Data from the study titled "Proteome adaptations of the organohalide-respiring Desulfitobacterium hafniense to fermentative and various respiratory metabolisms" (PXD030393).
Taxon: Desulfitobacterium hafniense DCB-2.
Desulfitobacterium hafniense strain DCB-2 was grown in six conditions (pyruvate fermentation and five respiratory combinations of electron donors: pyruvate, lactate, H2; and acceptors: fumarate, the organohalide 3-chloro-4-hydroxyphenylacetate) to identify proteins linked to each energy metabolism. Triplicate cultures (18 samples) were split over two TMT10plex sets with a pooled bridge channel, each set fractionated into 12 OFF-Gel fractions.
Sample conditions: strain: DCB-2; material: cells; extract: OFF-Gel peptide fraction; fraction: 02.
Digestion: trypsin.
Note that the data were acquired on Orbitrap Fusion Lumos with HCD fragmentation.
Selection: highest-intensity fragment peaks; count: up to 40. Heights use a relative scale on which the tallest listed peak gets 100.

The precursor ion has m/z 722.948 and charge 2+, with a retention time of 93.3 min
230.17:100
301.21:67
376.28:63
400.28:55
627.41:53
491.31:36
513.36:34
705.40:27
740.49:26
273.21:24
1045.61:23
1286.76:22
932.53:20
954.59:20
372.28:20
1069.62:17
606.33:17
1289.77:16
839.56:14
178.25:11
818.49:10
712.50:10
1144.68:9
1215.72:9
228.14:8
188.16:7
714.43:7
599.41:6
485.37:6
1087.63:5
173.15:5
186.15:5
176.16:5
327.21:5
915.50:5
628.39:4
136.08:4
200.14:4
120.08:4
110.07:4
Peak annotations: 200.14 (int LN-CO), 228.14 (int LN), 230.17 (cleaved tag), 273.21 (a1), 301.21 (b1), 327.21 (int VLN), 372.28 (a2), 376.28 (y1), 400.28 (b2), 485.37 (a3), 491.31 (y2), 513.36 (b3), 599.41 (a4), 606.33 (y3), 627.41 (b4), 705.40 (y4), 712.50 (a5), 714.43 (p-NH3(2+)), 740.49 (b5), 818.49 (y5), 839.56 (b6), 915.50 (y6-NH3), 932.53 (y6), 954.59 (b7), 1045.61 (y7), 1069.62 (b8), 1144.68 (y8)
Best candidate: [+229.1629]-AVLNIVDN[+0.9840]K[+229.1629] (very strong)
Modified residues: a TMT 6/10/11-plex tag on the N-terminus, deamidation on N8 and a TMT 6/10/11-plex tag on K9 | Monoisotopic mass: 1443.8703 Da | Backbone bonds with an ion: 8 of 8 | Species: Desulfitobacterium hafniense | Measured neutral mass: 1443.881 Da